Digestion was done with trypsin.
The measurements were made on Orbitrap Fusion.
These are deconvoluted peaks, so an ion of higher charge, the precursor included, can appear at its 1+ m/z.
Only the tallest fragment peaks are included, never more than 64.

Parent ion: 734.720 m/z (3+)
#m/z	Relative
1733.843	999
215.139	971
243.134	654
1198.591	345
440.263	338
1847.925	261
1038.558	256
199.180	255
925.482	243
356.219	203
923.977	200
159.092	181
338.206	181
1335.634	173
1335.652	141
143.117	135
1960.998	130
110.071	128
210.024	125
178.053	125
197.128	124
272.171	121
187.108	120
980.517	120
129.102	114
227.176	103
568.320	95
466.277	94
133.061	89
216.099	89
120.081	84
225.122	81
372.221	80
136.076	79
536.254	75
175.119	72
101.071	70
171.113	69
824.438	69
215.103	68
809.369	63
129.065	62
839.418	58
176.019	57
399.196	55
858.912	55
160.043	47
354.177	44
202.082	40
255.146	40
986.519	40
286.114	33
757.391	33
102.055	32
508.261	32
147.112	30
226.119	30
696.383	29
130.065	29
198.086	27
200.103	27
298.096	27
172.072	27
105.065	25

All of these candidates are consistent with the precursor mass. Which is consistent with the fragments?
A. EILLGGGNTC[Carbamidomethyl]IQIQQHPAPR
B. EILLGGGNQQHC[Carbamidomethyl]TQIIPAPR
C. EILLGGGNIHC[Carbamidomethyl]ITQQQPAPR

C, EILLGGGNIHC[Carbamidomethyl]ITQQQPAPR. b and y ions matched to peaks: 8 for A, 8 for B and 15 for C.

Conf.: firm, 99%
Ions assigned:
101.071,immonium Q
102.055,a1
110.071,immonium H
143.117,LG-CO internal
171.113,LG internal
172.072,GN internal
175.119,y1
199.180,IL-CO internal
215.139,a2
225.122,b2-H2O
226.119,QP internal
227.176,IL internal
243.134,b2
255.146,y2-NH3
272.171,y2
286.114,GGGN internal
298.096,HC[Carbamidomethyl] internal
338.206,b3-H2O
354.177,QQP internal
356.219,b3
440.263,y4
568.320,y5
696.383,y6
824.438,y7
858.912,y16-NH3++
923.977,y17++
925.482,y8
980.517,y18++
1038.558,y9
1198.591,y10
1335.652,y11
1733.843,y16